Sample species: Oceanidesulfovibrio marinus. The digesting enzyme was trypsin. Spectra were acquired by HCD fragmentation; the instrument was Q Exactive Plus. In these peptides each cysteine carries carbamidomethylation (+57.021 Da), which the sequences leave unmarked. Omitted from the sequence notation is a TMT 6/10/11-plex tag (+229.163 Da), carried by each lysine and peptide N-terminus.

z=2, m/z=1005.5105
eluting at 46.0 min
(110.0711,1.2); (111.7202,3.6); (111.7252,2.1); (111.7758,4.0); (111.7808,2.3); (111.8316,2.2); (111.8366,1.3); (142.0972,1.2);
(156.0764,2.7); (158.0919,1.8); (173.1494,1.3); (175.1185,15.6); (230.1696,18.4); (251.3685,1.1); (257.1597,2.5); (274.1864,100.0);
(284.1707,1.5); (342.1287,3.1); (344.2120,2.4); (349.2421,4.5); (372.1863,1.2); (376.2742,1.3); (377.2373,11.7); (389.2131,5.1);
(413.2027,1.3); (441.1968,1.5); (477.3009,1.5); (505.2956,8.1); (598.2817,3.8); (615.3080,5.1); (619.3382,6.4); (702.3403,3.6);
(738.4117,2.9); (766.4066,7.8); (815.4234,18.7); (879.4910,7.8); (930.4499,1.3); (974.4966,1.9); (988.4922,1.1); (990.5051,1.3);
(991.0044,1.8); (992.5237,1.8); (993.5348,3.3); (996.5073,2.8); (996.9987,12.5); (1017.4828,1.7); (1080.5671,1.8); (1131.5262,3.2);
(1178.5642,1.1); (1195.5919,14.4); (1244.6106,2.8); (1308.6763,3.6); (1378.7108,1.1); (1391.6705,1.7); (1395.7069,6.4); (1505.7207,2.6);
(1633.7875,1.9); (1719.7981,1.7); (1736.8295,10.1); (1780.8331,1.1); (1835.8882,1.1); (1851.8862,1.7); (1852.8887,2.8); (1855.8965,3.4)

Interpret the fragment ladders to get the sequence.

Precursor record: m/z 1005.5105 | charge 2+ | neutral mass 2009.006 Da.

y ions in order from the C-terminus, measured from water plus a proton (19.018):
y1 175.1185: +156.1007 = R
y2 274.1864: +99.0679 = V
y3 389.2131: +115.0267 = D
y5 615.3080: +226.0949 = a gap that may be E + P (this step gives no order)
y6 702.3403: +87.0323 = S
y7 815.4234: +113.0831 = L/I
y8 930.4499: +115.0265 = D
y9 1017.4828: +87.0329 = S
y10 1131.5262: +114.0434 = N
y11 1244.6106: +113.0844 = L/I
y12 1391.6705: +147.0599 = F
y13 1505.7207: +114.0502 = N
y14 1633.7875: +128.0668 = Q
Interval from the last y ion to the full peptide (MH+): 376.23 = F with the terminal +229.16

The b series goes from the N-terminus, and its starting value is a proton (1.007):
b1 377.2373: +376.2300 = F with the terminal +229.16
b2 505.2956: +128.0583 = Q
b3 619.3382: +114.0426 = N
b4 766.4066: +147.0684 = F
b5 879.4910: +113.0844 = L/I
b6 993.5348: +114.0438 = N
b7 1080.5671: +87.0323 = S
b8 1195.5919: +115.0248 = D
b9 1308.6763: +113.0844 = L/I
b10 1395.7069: +87.0306 = S
b? 1736.8295: +341.1226 = a gap of unknown composition
b? 1835.8882: +99.0587 = V
The gap from the last b ion to the whole peptide (MH+, less water) is 156.11, which corresponds to R

Putting the steps together: FQNFLNSDLS(226.0949 Da)DVR. This is not a full sequence. Mass does not tell L from I, so L stands for either.

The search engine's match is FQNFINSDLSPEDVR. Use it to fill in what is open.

- PE: calculated 226.095, observed 226.0949
Its calculated mass is 2009.006 Da, and the precursor gives 2009.006.

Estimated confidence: confident, 99%
Explained peaks: 175.1185 = y1, 274.1864 = y2, 389.2131 = y3, 615.3080 = y5, 702.3403 = y6, 815.4234 = y7, 930.4499 = y8, 1017.4828 = y9, 1131.5262 = y10, 1244.6106 = y11, 1391.6705 = y12, 1505.7207 = y13, 1633.7875 = y14, 377.2373 = b1, 505.2956 = b2, 619.3382 = b3, 766.4066 = b4, 879.4910 = b5, 993.5348 = b6, 1080.5671 = b7, 1195.5919 = b8, 1308.6763 = b9, 1395.7069 = b10, 1736.8295 = b13, 1835.8882 = b14, 158.0919 = y1-17, 257.1597 = y2-17, 372.1863 = y3-17, 598.2817 = y5-17, 1178.5642 = b8-17, 1719.7981 = b13-17, 349.2421 = a1, 477.3009 = a2, 738.4117 = a4, 996.5073 = prec-18^2+, 996.9987 = prec-17^2+, 342.1287 = internal PED, 413.2027 = internal DLSP, 441.1968 = internal PEDV, 230.1696 = whole tag